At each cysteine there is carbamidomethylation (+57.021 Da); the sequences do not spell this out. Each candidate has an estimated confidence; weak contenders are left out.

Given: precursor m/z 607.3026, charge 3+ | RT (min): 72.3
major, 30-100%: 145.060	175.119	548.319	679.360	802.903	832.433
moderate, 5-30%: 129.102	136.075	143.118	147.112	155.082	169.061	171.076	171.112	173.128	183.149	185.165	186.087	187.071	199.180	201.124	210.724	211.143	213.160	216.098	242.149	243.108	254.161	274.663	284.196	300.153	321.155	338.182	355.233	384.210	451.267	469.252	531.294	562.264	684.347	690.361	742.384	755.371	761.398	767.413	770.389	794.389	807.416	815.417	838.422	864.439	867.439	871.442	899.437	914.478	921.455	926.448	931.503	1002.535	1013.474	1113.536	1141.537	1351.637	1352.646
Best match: SGAPRPGFEGGQMPLYR [firm]
Chemical formula: C80H122N24O23S
Theoretical neutral mass: 1818.8835 Da
Precursor error: +1.3 ppm
Bonds covered: 12 of 16
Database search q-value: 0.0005
Order not shown by the fragments: S1-G2, P4-R5, P6-F8
Annotated peaks: y1 at 175.119; y2 at 338.182; y3 at 451.267; y4 at 548.319; y4^2+ at 274.663; y5 at 679.360; y6 at 807.416; y7 at 864.439; y8 at 921.455; y12 at 1351.637; y14^2+ at 802.903; y15^2+ at 838.422; b2 at 145.060; b3 at 216.098; b5 at 469.252; b8 at 770.389; b9 at 899.437; b11 at 1013.474; b12 at 1141.537; y2-NH3 at 321.155; y4-NH3 at 531.294; y14-NH3^2+ at 794.389; b12-H2O^2+ at 562.264; a9 at 871.442; a12 at 1113.536; int(PG) at 155.082; int(EG-H2O) at 169.061; int(PL-CO) at 183.149; int(GQ) at 186.087; int(EG) at 187.071; int(PL) at 211.143; int(GGQ) at 243.108; int(PR) at 254.161; int(PRPGFE) at 684.347; immonium Y at 136.075; y12 M+1 at 1352.646

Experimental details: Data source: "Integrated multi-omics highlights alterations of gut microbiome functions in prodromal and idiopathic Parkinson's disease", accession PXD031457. Sample details: organism: human gut metagenome; material: feces. The protein sample was treated with trypsin for digestion. What were the spectra measured on? Q Exactive HF.